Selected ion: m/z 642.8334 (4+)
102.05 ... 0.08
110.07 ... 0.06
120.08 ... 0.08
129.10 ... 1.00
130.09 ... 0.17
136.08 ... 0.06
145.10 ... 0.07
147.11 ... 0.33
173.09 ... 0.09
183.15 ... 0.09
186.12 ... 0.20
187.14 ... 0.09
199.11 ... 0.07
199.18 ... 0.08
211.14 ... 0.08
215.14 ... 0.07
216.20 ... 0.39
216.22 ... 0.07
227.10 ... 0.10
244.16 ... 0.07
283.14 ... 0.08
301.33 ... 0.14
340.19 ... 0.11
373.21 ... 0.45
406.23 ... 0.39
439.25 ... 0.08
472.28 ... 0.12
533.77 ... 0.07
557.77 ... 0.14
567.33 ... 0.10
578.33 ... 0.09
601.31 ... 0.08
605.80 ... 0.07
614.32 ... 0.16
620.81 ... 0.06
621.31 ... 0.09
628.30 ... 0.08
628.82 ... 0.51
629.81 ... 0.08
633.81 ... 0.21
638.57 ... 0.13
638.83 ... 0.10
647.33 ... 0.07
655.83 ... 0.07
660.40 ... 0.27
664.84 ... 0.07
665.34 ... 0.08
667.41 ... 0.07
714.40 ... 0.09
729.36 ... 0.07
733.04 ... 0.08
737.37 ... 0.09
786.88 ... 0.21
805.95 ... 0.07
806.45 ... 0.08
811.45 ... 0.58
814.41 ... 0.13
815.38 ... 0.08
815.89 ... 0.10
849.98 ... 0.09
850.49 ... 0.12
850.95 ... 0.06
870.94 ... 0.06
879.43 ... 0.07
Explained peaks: 102.05 imm(E), 120.08 b2-H2O²⁺, 129.10 y1-H2O, 130.09 y1-NH3, 147.11 y1, 340.19 internal PLE, 373.21 y3, 406.23 y7²⁺, 439.25 internal PLEV, 472.28 y4, 557.77 b9²⁺, 601.31 y5, 605.80 b10-NH3²⁺, 614.32 b10²⁺, 620.81 y11²⁺, 638.57 prec-NH3⁴⁺, 638.83 prec-NH3⁴⁺ isotope, 655.83 b11-H2O²⁺, 664.84 b11²⁺, 665.34 b11²⁺ isotope, 714.40 y6, 729.36 b12²⁺, 733.04 y19³⁺, 786.88 b13²⁺, 811.45 y7, 815.38 b14²⁺, 879.43 b15²⁺
ID: KQDNRETIELTEDGKPLEVPEK, 99%
Calculated mass: 2567.3079 Da; Precursor error: -1.3 ppm; Bond coverage: 13 of 21; Measured neutral mass: 2567.304 Da; Order not shown by the fragments: K1-D3, N4-E9, P20-E21

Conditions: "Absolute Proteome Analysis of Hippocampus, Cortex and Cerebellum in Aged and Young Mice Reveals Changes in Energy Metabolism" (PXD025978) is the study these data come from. The material is from Mus musculus. The peptides come from proteins digested with trypsin. The instrument was Q Exactive HF, and the fragmentation method was HCD.